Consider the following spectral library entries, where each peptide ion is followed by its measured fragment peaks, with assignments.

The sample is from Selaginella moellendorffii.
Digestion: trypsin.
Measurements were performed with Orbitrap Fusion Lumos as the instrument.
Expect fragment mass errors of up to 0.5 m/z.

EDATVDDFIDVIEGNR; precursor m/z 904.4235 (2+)
475.36 35 y(4)+
588.55 50 y(5)+
686.98 25
687.66 29 y(6)+
788.66 24
802.60 85 y(7)+
842.90 28
870.86 25
875.57 38 b(8)-H2O+
876.59 25 b(8)-H2O+ 13C
877.43 33
878.35 33
883.73 34
884.69 28
885.88 41
886.83 100
888.42 34
889.36 38
890.34 37
892.09 62
892.80 63
894.88 52
915.71 52 y(8)+
919.87 28
988.53 38
1006.53 27 b(9)+
1026.65 31
1033.29 29
1035.92 24
1062.85 42 y(9)+
1089.92 27
1121.76 29 b(10)+
1125.63 44
1159.84 39
1202.86 27 b(11)-H2O+
1204.09 26
1221.89 27
1292.94 92 y(11)+
1293.88 39 y(11)+ 13C
1392.00 29 y(12)+
How sure: 99%

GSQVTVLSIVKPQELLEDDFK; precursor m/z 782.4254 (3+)
554.43 16 b(6)-H2O+ or y(14)+++
572.47 11 b(6)+
617.57 38 y(10)++
653.51 10 y(5)+
667.54 11 b(7)-H2O+
681.76 100 y(11)++
682.53 16
685.63 16 b(7)+
728.82 10
731.28 87 y(12)++
732.19 17
734.84 16
754.63 10 b(8)-H2O+
755.70 8
764.80 12
766.53 12 y(6)+
768.12 9
770.90 17
772.76 11 b(8)+
831.34 84 y(14)++
832.28 24
867.69 18 b(9)-H2O+
868.67 13
885.73 10 b(9)+
887.91 95 y(15)++
888.64 24
889.30 10
937.45 38 y(16)++
938.23 12
966.75 13 b(10)-H2O+
967.70 10 b(10)-H2O+ 13C
984.78 29 b(10)+
985.78 18 b(10)+ 13C
987.99 93 y(17)++
988.75 22
989.47 8
1037.57 36 y(18)++
1038.41 11
1233.84 16 y(10)+
1234.88 9 y(10)+ 13C
How sure: 99%